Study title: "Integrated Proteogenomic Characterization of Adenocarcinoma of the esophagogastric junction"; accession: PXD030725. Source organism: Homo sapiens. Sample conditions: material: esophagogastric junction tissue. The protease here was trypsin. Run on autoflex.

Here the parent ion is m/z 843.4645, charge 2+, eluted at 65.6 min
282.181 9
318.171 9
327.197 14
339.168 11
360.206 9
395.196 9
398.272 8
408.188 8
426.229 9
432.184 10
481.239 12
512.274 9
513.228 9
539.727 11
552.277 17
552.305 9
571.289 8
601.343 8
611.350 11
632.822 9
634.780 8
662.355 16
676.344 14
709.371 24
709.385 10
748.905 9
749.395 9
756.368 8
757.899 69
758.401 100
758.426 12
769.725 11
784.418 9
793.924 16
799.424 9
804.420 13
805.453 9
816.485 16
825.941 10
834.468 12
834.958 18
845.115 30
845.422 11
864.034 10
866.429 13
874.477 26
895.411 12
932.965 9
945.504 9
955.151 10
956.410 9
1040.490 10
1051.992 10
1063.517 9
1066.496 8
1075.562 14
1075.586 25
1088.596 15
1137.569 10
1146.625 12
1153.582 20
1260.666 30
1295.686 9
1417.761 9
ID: VAVGVNAC(cam)VDVVLSGVK [90%]
Monoisotopic mass: 1684.9182 Da; Bond coverage: 7 of 16; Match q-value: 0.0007; From protein: ADP-dependent glucokinase (ADPGK, Q9BRR6); Location: 75-91; Observed mass: 1684.914 Da
Labelled peaks: b4 = 327.20, b7 = 611.35, y15-H2O²⁺ = 749.40, y15²⁺ = 758.43, y16²⁺ = 793.92, y8 = 816.49, precursor-H2O²⁺ = 834.47, precursor-NH3²⁺ = 834.96, y10 = 1075.59, y11 = 1146.63, y12 = 1260.67